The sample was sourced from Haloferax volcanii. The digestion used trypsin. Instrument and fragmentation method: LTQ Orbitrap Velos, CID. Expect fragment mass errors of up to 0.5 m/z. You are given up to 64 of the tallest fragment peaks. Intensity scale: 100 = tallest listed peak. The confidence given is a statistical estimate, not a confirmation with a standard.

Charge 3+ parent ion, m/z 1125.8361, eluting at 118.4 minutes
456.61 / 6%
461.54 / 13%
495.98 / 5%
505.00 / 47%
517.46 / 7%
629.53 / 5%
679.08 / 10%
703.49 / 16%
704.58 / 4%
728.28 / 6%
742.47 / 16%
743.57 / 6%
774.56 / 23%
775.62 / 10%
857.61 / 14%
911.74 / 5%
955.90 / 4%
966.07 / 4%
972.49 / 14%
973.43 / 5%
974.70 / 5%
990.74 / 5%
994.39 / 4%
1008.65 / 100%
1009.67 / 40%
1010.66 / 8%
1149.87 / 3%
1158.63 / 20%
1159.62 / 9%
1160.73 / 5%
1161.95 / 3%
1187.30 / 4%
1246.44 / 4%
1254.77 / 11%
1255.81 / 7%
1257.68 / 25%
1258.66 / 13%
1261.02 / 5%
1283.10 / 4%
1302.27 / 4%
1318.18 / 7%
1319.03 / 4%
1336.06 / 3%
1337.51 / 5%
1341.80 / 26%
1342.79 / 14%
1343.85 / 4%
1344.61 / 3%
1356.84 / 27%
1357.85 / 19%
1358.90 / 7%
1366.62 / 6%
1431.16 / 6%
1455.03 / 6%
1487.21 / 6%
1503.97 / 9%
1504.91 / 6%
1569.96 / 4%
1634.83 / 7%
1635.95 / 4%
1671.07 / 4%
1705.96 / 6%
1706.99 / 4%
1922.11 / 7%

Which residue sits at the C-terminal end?
Arginine (R).

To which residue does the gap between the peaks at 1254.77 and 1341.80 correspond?
Gap of 87.03 observed, consistent with residue mass 87.03 for serine (S).

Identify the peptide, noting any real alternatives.
[Gln->pyro-Glu]-QMREVDDDGEVVFMATDISMDPHAGEIATGR - 0.99

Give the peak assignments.
456.61	y9^2
505.00	y10^2
517.46	y5
679.08	b12^2
703.49	y7
704.58	y7 iso1
742.47	b6
743.57	b6 iso1
774.56	y8
775.62	y8 iso1
857.61	b7
911.74	y9
972.49	b8
973.43	b8 iso1
990.74	y10-18
1008.65	y10
1009.67	y10 iso1
1158.63	b10
1159.62	b10 iso1
1254.77	y12
1255.81	y12 iso1
1257.68	b11
1258.66	b11 iso1
1337.51	b24^2
1341.80	y13
1342.79	y13 iso1
1356.84	b25-18^2 or b12
1503.97	b13
1504.91	b13 iso1
1569.96	y15
1634.83	b14
1635.95	b14 iso1
1671.07	y16
1705.96	b15
1706.99	b15 iso1

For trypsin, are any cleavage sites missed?
Missed cleavage count: 1; located after R3.

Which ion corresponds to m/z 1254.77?
Peak m/z 1254.77 -> y12: the last 12 residues (MDPHAGEIATGR), charge 1+.

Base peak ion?
mz=1008.65; ion=y10; description=the last 10 residues (PHAGEIATGR), charge 1+

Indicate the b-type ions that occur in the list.
b6, b7, b8, b10, b11, b12, b13, b14, b15 and b24.